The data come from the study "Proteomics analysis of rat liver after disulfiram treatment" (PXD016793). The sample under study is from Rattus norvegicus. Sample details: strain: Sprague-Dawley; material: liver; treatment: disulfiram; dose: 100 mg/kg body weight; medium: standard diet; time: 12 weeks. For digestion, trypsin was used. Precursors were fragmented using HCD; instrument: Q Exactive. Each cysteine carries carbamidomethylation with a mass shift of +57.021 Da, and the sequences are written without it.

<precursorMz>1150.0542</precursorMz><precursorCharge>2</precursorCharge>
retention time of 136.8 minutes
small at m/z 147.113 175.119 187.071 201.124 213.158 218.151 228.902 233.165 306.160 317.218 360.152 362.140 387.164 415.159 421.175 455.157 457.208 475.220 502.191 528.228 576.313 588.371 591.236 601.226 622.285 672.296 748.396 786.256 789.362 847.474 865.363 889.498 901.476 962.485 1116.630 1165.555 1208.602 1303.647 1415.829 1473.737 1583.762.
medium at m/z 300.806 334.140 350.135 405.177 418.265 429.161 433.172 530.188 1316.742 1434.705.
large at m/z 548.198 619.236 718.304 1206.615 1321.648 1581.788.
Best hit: [-17.0265]-QSSFDAVFLDPFDVCGLTVAK (confident)
Mods: cyclisation to pyroglutamate on the N-terminus | Calculated monoisotopic mass: 2298.0878 Da | Mass error: +2.6 ppm | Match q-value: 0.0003 | Measured neutral mass: 2298.094 Da | Order not fixed by the main ion series: Q1-F4, P11-F12, G16-L17
Ion assignments: y1 = 147.113, y2 = 218.151, y3 = 317.218, y4 = 418.265, y6 = 588.371, y7 = 748.396, y8 = 847.474, y9 = 962.485, y11 = 1206.615, y12 = 1321.648, y14 = 1581.788, b4 = 433.172, b5 = 548.198, b6 = 619.236, b7 = 718.304, b8 = 865.363, y2-17 = 201.124, y12-18 = 1303.647, b4-18 = 415.159, b5-18 = 530.188, b6-18 = 601.226, a4 = 405.177, a6 = 591.236, DA internal = 187.071, FDA internal = 334.140, SFD internal = 350.135, DPF internal = 360.152, SFDA internal = 421.175